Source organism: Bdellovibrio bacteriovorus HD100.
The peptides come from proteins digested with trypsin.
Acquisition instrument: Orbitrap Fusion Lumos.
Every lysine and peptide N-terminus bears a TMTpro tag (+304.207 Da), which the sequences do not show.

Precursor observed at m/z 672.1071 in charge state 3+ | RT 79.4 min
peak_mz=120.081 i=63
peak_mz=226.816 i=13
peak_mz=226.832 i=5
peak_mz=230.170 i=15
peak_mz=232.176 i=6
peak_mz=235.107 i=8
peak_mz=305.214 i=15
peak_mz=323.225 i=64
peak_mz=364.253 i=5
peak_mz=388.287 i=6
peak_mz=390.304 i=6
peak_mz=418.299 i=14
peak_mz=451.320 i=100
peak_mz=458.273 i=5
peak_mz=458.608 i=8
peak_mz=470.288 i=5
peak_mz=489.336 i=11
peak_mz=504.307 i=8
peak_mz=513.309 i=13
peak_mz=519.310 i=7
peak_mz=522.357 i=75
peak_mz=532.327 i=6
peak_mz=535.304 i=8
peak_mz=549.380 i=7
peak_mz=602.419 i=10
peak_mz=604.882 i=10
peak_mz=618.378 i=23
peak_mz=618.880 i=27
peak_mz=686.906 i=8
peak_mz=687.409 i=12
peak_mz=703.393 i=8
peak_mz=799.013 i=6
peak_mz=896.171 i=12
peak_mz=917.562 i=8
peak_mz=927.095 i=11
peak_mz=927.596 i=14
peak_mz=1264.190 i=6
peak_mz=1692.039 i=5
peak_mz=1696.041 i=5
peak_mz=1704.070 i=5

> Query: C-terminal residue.
Lysine, i.e. K.

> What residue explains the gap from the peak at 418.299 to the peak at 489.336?
The peaks are 71.037 apart, matching alanine (A) with residue mass 71.037.

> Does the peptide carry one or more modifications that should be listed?
Negative.

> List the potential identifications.
IAIVTDLTKK
How sure: 0.99
Close rivals: -

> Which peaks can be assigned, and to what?
- y1, 451.320
- y4++, 549.380
- y9++, 799.013
- b1, 418.299
- b2, 489.336
- b3, 602.419
- b6, 917.562
- a1, 390.304
- tag ion, 305.214

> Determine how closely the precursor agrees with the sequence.
m/z (calc) = 672.1079; error = -1.2 ppm.

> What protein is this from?
Universal stress protein (Bd3193, Q6MIG5), residues 163 to 172.